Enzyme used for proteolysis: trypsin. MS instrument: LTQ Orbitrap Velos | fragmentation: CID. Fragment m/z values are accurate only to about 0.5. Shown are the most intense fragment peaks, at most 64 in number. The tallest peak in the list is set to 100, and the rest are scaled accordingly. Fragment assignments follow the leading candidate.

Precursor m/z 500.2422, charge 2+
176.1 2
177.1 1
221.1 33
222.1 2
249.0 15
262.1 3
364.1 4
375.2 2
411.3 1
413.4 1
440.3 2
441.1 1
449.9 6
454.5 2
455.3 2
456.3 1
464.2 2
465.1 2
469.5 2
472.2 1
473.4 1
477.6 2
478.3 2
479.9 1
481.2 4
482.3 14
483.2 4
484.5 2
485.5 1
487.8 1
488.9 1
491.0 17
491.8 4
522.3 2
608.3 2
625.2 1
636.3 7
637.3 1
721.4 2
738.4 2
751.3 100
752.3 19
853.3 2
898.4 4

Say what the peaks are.
m/z 262.1: y2
m/z 375.2: y3
m/z 522.3: y4
m/z 636.3: y5
m/z 751.3: y6
m/z 898.4: y7
m/z 449.9: y7(2+)
m/z 249.0: b2
m/z 364.1: b3
m/z 478.3: b4
m/z 853.3: b7
m/z 221.1: a2
m/z 491.0: prec-18(2+)
m/z 637.3: y5 isotope
m/z 752.3: y6 isotope

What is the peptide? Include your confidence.
TFDNFLDK, 99%